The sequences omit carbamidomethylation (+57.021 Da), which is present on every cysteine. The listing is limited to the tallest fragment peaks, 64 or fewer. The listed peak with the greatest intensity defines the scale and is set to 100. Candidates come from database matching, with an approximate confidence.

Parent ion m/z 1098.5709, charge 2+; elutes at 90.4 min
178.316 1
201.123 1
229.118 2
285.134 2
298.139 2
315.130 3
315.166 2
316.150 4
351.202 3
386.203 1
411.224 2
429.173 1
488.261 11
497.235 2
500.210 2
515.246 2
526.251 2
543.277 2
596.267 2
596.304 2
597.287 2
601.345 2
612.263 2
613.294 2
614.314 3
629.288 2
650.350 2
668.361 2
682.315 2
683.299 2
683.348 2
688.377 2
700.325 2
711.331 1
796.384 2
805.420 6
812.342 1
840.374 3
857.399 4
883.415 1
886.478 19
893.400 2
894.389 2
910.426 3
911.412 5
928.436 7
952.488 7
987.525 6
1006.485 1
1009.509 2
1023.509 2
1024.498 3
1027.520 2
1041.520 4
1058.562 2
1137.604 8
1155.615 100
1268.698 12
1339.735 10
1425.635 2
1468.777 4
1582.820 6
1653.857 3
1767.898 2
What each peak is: y3 +FGK (351.202), y4 +H (488.261), y5 +I (601.345), y6 +S (688.377), y8 +PT (886.478), y9 +T (987.525), y10 +A (1058.562), y11 +P (1155.615), y12 +I (1268.698), y13 +A (1339.735), y14 +E (1468.777), y15 +N (1582.820), y16 +A (1653.857), y17 +N (1767.898), b2 +VE (229.118), b3 +S (316.150), b5 +LN (543.277), b6 +A (614.314), b8 +NE (857.399), b9 +A (928.436), b10 +I (1041.520), y11-H2O (1137.604), b3-H2O (298.139), b4-H2O (411.224), b5-NH3 (526.251), b6-H2O (596.304), b6-NH3 (597.287), b7-NH3 (711.331), b8-NH3 (840.374), b9-H2O (910.426), b9-NH3 (911.412), b10-H2O (1023.509), b10-NH3 (1024.498), a2 (201.123), internal-HF (285.134), internal-ANE (315.130), internal-SLN (315.166), internal-SLNA (386.203), internal-NANE (429.173), internal-PTSIHF (683.348)
Assignment: VESLNANEAIPATPTSIHFGK
Estimated confidence: secure
PTMs: none
Formula: C97H154N26O32
Monoisotopic mass: 2195.1222 Da
Precursor error: +2.3 ppm
Intensity explained: 83%
Observed mass: 2195.127 Da

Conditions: The sample: organism: Homo sapiens; method: Orbitrap Fusion Lumos, trypsin digest, EThcD. Enzyme: trypsin. Fragmentation | HCD.